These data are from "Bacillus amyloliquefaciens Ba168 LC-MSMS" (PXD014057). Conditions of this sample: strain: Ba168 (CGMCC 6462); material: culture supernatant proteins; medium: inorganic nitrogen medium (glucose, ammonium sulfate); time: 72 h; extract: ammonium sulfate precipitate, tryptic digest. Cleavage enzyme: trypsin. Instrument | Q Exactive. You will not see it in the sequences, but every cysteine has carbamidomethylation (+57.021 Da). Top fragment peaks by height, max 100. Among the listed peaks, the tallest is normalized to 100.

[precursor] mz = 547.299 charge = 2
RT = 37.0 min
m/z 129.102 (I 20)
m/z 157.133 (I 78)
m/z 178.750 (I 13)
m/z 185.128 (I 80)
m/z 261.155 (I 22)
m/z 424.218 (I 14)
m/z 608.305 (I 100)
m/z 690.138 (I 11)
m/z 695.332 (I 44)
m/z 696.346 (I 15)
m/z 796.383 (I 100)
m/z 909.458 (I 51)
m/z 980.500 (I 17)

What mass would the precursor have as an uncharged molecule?
With 1.00728 as the proton mass, (m/z − 1.00728) × 2 = 1092.583 Da.

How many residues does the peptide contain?
The peptide has 10 residues.

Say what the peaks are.
y(2) +NK at 261.155, y(3) +Y at 424.218, y(5) +PS at 608.305, y(6) +S at 695.332, y(7) +T at 796.383, y(8) +L at 909.458, y(9) +A at 980.500, b(2) +LA at 185.128, y(1)-H2O at 129.102, a(2) at 157.133

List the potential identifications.
1. LALTSPSYNK (99%)

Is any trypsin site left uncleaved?
There are none.

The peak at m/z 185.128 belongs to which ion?
Peak at m/z 185.128, assigned b(2): the first 2 residues (LA), charge 1+.

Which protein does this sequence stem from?
Beta-glucanase (bglA, P07980), residues 74 to 83 (other genes whose proteins hold it: 7).